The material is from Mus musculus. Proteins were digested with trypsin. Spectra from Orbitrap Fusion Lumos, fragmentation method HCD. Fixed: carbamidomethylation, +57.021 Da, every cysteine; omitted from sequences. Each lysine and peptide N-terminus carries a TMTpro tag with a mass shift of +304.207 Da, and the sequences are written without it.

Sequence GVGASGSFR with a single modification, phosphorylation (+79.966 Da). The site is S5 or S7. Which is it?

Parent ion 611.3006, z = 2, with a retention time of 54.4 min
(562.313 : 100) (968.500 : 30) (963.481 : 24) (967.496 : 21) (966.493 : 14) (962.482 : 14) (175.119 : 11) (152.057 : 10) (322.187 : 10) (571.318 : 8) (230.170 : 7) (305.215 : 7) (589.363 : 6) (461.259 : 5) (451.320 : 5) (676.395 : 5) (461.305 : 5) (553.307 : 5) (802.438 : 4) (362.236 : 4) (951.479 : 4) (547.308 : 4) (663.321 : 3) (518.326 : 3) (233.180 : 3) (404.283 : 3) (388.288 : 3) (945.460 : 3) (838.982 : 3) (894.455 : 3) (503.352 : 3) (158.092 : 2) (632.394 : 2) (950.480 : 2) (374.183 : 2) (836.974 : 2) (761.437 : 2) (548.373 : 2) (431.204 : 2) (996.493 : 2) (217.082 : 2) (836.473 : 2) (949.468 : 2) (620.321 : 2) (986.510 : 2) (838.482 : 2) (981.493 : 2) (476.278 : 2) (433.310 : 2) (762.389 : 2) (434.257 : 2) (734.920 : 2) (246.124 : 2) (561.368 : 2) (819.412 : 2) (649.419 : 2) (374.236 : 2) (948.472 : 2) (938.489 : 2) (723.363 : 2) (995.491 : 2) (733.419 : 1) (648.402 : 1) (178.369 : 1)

Modified at S7: GVGASGS[+79.9663]FR. A fit to b5 at 676.395 and b6 at 733.419 is obtained with S7 and not with S5.

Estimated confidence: 98%
Fragment annotation:
* 158.092 = y1-NH3
* 175.119 = y1
* 305.215 = tag ion
* 322.187 = y2
* 362.236 = b1
* 433.310 = a2
* 461.305 = b2
* 518.326 = b3
* 561.368 = a4
* 562.313 = p-H3PO4²⁺
* 589.363 = b4
* 648.402 = a5
* 663.321 = y7-H3PO4
* 676.395 = b5
* 733.419 = b6
* 762.389 = y8-H3PO4
* 802.438 = b7-H3PO4